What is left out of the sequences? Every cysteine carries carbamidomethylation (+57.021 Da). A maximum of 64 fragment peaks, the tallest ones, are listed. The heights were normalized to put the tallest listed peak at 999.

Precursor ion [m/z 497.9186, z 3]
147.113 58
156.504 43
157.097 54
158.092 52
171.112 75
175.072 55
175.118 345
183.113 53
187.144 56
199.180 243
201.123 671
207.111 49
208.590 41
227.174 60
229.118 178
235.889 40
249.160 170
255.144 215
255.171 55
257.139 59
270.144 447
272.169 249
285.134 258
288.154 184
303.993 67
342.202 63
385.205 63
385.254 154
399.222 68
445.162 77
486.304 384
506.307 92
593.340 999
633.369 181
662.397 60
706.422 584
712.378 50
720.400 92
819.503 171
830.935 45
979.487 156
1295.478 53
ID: DLFHCVSFTLPR
Certainty: 99%
Mods: only the fixed ones | Cleavages seen: 8 of 11 | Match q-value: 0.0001 | Measured neutral mass: 1490.734 Da | Order taken from the database: D1-L2, F3-H4, C5-V6
Matched peaks:
158.09  y1-NH3
175.12  y1
201.12  a2
229.12  b2
255.14  y2-NH3
272.17  y2
385.25  y3
445.16  internal FHC
486.30  y4
633.37  y5
720.40  y6
979.49  y8

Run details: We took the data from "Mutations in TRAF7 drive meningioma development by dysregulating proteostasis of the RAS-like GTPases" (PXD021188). Sample organism: Homo sapiens. The study asks how loss of the E3 ubiquitin ligase TRAF7, mutated in meningioma, rewires the proteome of primary meningeal cells. These shotgun proteome runs likely compare TRAF7 knockdown (shTRAF7) with GFP control knockdown (shGFP), in triplicate. Tryptic digests of meningeal cells; about 3 µg peptides on an Ultimate 3000 RSLCnano with in-house C18 column and 140 min gradient, coupled to a Q Exactive HF; data-dependent top-16 acquisition, positive mode, HCD. Experimental condition: material: primary meningeal cells; extract: tryptic digest, total proteome. Digestion of the proteins employed trypsin. Analysis was carried out on Q Exactive HF.